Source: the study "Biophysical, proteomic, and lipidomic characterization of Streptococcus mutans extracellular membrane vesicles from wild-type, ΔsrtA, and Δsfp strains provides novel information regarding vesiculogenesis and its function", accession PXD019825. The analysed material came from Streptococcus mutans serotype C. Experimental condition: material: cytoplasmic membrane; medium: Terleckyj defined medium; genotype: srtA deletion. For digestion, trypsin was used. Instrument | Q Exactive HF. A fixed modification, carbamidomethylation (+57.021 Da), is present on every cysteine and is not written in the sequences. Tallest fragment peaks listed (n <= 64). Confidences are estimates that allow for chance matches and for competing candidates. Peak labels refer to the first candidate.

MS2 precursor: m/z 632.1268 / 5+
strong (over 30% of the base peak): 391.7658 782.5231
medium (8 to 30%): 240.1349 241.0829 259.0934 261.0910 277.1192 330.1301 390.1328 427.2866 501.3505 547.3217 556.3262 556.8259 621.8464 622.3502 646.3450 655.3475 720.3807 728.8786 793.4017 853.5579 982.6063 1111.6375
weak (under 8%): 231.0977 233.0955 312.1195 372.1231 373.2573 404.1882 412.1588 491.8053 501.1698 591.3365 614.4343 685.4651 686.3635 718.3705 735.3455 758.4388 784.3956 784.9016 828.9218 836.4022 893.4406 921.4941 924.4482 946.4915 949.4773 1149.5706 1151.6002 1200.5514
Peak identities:
* 231.0977 = int EE-CO
* 233.0955 = int EM-CO
* 240.1349 = b2-H2O
* 241.0829 = int EE-H2O
* 259.0934 = int EE
* 261.0910 = int EM
* 277.1192 = int EF
* 312.1195 = int EAE-H2O
* 330.1301 = int EAE
* 372.1231 = int EEM-H2O
* 373.2573 = y3
* 390.1328 = int EEM
* 391.7658 = y7++
* 427.2866 = y8++
* 491.8053 = y9++
* 501.3505 = y4
* 547.3217 = y10-H2O++
* 556.3262 = y10++
* 556.8259 = y10++ iso1
* 614.4343 = y5
* 621.8464 = y11++
* 622.3502 = y11++ iso1
* 646.3450 = b12-H2O++
* 655.3475 = b12++
* 685.4651 = y6
* 686.3635 = y12++
* 728.8786 = b13++
* 782.5231 = y7
* 784.3956 = b14-H2O++
* 784.9016 = b14-H2O++ iso1
* 793.4017 = b14++
* 828.9218 = b15++
* 853.5579 = y8
* 893.4406 = b16++
* 982.6063 = y9
* 1111.6375 = y10
Top candidate: EKKPAAHVFTAEFEAEEMEEAPAIKVVR [secure]
Molecular formula: C141H222N36O44S; Monoisotopic mass: 3155.5961 Da; Error: +0.5 ppm; Bond coverage: 14 of 27; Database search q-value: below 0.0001; Taxon: Streptococcus mutans; Observed mass: 3155.598 Da